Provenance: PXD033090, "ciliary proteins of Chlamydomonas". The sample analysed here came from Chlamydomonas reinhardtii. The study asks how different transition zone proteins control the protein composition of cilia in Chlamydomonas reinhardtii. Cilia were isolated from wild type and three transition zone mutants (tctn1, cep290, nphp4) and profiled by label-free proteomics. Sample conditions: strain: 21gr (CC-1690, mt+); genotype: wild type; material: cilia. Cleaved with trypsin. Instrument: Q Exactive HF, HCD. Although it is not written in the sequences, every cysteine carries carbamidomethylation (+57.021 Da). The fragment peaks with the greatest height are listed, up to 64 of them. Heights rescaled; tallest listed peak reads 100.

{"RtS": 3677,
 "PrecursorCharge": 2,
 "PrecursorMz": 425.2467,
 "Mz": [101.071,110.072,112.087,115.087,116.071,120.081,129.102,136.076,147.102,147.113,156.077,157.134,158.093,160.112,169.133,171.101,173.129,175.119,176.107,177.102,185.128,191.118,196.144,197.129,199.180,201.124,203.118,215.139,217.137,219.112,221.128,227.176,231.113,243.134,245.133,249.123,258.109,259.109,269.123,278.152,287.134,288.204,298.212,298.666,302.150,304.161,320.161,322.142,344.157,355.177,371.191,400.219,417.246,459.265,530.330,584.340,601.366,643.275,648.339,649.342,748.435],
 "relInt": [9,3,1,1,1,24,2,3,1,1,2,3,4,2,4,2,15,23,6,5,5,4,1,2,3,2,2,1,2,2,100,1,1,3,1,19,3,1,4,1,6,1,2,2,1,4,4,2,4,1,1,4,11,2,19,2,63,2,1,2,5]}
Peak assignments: 112.087 imm. R-NH3 | 120.081 imm. F | 157.134 AL-CO internal | 158.093 y1-NH3 | 175.119 y1 | 185.128 AL internal | 191.118 FA-CO internal | 199.180 LI-CO internal | 215.139 IE-CO internal | 219.112 FA internal | 221.128 a2 | 227.176 LI internal | 231.113 b2-H2O | 243.134 IE internal | 249.123 b2 | 287.134 y2-NH3 | 298.212 ALI internal | 302.150 b3-H2O | 304.161 y2 | 320.161 b3 | 400.219 y3-NH3 | 417.246 y3 | 530.330 y4 | 584.340 y5-NH3 | 601.366 y5 | 748.435 y6
Proposed sequence: TFALIER
Confidence in the match: confident, 99%
Close rivals: -
Molecular formula: C39H64N10O11; Precursor error: +3.8 ppm; Explained intensity: 77%; Residues whose order the peaks leave open: none